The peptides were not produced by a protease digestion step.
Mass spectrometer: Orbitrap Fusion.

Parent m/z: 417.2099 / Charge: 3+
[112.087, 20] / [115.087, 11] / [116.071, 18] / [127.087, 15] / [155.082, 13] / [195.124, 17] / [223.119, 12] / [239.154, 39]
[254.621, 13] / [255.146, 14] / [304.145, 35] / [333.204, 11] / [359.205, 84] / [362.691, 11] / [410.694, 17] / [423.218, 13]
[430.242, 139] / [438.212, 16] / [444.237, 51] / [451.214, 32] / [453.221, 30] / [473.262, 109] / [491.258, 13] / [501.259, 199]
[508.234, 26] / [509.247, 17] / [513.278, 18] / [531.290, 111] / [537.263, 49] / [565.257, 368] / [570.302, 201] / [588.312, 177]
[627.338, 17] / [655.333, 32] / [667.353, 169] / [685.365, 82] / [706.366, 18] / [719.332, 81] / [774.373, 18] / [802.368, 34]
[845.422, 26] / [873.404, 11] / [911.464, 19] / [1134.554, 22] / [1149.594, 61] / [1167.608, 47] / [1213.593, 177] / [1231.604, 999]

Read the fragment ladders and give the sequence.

The precursor's neutral mass is 1248.608 Da, given m/z 417.2099 and charge 3+.

The y ions, taken from the C-terminus, build up from water plus a proton (19.018):
y1 116.071: +97.053 = P
y3 359.205: +243.134 = a gap, perhaps D + K, or R + S
y4 430.242: +71.037 = A
y5 531.290: +101.048 = T
y6 588.312: +57.022 = G
y7 685.365: +97.053 = P
The last y ion falls 564.25 short of MH+, which corresponds to a gap, left open

b series | from N-terminus | start H+ (1.007):
b2 304.145: +303.138 = a gap, perhaps M(+15.99) + R
b3 451.214: +147.069 = F
b4 508.234: +57.020 = G
b5 565.257: +57.023 = G
b7 719.332: +154.075 = a gap, perhaps G + P
b 1134.554: +415.222 = a gap, left open
Mass difference, last b ion to MH+ minus H2O: 97.05 = P

Sequence with mass gaps: {303.138}FGGPGTA{243.134}P.

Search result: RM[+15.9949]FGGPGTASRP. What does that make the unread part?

Gap 303.138 -> RM[+15.9949] (303.137)
Gap 243.134 -> SR (243.133)
Calculated mass 1248.603 Da; observed 1248.608 Da.

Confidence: 0.99
What each peak is: 565.26 b5; 570.30 y6-18; 501.26 b5-64; 588.31 y6; 667.35 y7-18; 430.24 y4; 531.29 y5; 359.21 y3; 685.37 y7; 719.33 b7; 444.24 b4-64; 537.26 a5; 304.15 b2; 802.37 b8-18; 451.21 b3; 655.33 b7-64; 508.23 b4; 1134.55 b11; 112.09 imm R-17; 116.07 y1; 513.28 y5-18; 410.69 b8(2+); 127.09 int(GP-28); 255.15 y2-17; 423.22 a3; 254.62 b4(2+); 155.08 int(GP); 873.40 b9-18; 362.69 y8-18(2+)